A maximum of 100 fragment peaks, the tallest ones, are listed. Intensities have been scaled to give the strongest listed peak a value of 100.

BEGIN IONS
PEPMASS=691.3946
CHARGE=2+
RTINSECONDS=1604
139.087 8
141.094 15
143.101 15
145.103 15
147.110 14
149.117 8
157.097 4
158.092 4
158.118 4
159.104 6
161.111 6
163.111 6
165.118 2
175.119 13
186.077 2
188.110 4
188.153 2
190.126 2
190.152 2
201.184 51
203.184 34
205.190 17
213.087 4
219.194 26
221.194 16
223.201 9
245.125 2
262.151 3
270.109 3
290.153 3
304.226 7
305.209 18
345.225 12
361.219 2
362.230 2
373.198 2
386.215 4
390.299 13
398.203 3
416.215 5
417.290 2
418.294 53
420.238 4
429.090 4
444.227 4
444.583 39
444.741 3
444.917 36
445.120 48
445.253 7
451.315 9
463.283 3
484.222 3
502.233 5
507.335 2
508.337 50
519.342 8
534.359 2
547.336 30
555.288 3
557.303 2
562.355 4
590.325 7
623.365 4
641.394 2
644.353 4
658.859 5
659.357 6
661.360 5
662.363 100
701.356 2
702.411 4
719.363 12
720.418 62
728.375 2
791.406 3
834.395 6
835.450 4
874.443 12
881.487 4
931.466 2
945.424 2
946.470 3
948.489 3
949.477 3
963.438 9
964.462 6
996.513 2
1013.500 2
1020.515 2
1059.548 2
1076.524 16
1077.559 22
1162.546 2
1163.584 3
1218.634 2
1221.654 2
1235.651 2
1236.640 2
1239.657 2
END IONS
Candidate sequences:
* [iTRAQ8plex]-LEDPDGK[iTRAQ8plex] [near certain]
PTMs: an iTRAQ 8-plex tag on the N-terminus and an iTRAQ 8-plex tag on K7
Theoretical neutral mass: 1380.7710 Da
Precursor error: +2.6 ppm
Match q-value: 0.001
Precursor neutral mass: 1380.775 Da
Peak annotations: internal PDG (270.11) | whole tag (305.21) | a1 (390.30) | b1 (418.29) | y1 (451.32) | y2 (508.34) | a2 (519.34) | b2 (547.34) | y3 (623.37) | b3-H2O (644.35) | b3 (662.36) | y4-H2O (702.41) | y4 (720.42) | y5 (835.45) | b5 (874.44) | b6 (931.47) | y6-H2O (946.47)

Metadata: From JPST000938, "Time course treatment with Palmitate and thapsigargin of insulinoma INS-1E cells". The sample was prepared from Rattus rattus. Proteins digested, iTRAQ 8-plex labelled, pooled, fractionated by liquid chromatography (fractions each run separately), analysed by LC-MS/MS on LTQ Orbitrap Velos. Sample details: material: INS-1E insulinoma cells; strain: INS-1E. Digestion protease: trypsin. Run on LTQ Orbitrap Velos, fragmented with HCD.